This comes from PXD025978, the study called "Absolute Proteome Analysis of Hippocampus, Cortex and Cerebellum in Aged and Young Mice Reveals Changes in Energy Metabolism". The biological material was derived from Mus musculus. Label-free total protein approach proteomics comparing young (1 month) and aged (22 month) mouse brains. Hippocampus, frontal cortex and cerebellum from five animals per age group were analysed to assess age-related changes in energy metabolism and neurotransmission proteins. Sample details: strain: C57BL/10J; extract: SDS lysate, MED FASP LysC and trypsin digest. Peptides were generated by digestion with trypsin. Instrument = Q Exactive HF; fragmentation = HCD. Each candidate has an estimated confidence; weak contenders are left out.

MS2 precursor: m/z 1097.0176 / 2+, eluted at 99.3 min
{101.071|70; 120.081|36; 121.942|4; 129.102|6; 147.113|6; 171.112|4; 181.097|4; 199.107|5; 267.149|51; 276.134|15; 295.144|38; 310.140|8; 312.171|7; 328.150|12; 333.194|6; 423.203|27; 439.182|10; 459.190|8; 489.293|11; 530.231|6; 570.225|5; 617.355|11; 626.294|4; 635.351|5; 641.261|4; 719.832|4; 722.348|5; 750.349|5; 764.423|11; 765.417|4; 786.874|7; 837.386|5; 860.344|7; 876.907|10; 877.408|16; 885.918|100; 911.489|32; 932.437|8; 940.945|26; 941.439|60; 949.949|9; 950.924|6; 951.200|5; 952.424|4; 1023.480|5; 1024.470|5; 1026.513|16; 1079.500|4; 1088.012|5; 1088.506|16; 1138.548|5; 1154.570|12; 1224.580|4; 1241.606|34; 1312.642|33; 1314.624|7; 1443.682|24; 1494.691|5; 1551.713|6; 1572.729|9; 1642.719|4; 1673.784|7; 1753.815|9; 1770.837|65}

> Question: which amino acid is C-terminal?
The residue is lysine (K).

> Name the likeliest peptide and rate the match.
FFQPTEMASQDFFQRWK (very high, 99%)

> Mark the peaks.
y14++: 885.918
immonium Q: 101.071
y14: 1770.837
y15-NH3++: 941.439
a2: 267.149
b2: 295.144
immonium F: 120.081
y9: 1241.606
y10: 1312.642
y6: 911.489
b3: 423.203
y15-H2O++: 940.945
y11: 1443.682
y14-NH3++: 877.408
p-NH3++: 1088.506
y7: 1026.513
internal FQ: 276.134
y8: 1154.570
internal PTE: 328.150
y5: 764.423
y4: 617.355
y3: 489.293
y14-H2O++: 876.907
y14-NH3: 1753.815
y12: 1572.729
y15++: 949.949
internal PTEM: 459.190
internal PTE-H2O: 310.140
y13: 1673.784
y12++: 786.874
internal PTEMA: 530.231
y2: 333.194
y1-H2O: 129.102
y1: 147.113
y16++: 1023.480
internal PT: 199.107
b6: 750.349
y11++: 722.348
p-H2O++: 1088.012
y13++: 837.386
y9-NH3: 1224.580
b8: 952.424
internal PT-CO: 171.112
internal PT-H2O: 181.097

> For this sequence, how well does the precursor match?
A theoretical m/z of 1097.0147 puts the error at +2.6 ppm.

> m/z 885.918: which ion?
At m/z 885.918: y14++, corresponding to the last 14 residues (PTEMASQDFFQRWK), charge 2+.